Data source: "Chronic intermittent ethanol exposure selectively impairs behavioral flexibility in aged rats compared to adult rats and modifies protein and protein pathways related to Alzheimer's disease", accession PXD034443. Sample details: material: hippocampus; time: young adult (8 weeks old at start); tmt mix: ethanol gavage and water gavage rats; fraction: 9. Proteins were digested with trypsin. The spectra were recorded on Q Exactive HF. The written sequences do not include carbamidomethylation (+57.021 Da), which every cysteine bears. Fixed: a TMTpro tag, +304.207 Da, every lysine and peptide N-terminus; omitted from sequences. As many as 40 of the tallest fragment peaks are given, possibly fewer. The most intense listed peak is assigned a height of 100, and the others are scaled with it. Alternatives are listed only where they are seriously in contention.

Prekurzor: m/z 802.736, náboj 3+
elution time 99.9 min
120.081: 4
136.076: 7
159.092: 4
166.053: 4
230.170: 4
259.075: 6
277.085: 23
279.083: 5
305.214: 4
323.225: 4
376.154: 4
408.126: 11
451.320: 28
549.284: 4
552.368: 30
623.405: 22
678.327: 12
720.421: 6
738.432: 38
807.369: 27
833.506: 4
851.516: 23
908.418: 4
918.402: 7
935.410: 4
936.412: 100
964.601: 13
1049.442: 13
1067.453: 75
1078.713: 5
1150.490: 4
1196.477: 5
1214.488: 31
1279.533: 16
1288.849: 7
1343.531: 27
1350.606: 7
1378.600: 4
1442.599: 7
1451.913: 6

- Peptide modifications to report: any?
  Yes, the peptide has oxidation on M7.

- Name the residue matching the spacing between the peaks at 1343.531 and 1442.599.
  The gap amounts to 99.068; the matching residue is valine (V) at residue mass 99.068.

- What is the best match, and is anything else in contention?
  DEEEEMM(ox)EVLLDATK 0.95

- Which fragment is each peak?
  936.41 [b5]; 1067.45 [b6]; 738.43 [y4]; 1214.49 [b7]; 552.37 [y2]; 451.32 [y1]; 807.37 [b4]; 1343.53 [b8]; 851.52 [y5]; 277.09 [internal M(ox)E]; 623.41 [y3]; 1279.53 [b8-CH4SO]; 964.60 [y6]; 1049.44 [b6-H2O]; 678.33 [b3]; 408.13 [internal EMM(ox)]; 918.40 [b5-H2O]; 1442.60 [b9]; 259.08 [internal M(ox)E-H2O]; 720.42 [y4-H2O]; 1196.48 [b7-H2O]; 279.08 [internal MM(ox)]; 908.42 [a5]; 305.21 [tag ion]; 1378.60 [b9-CH4SO]; 833.51 [y5-H2O]; 1150.49 [b7-CH4SO]; 549.28 [b2]; 376.15 [internal M(ox)EV]

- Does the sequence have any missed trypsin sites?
  None were missed.

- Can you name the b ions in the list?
  b2, b3, b4, b5, b6, b7, b8 and b9.

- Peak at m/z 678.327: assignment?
  m/z 678.327 = b3; the first 3 residues (DEE), charge 1+.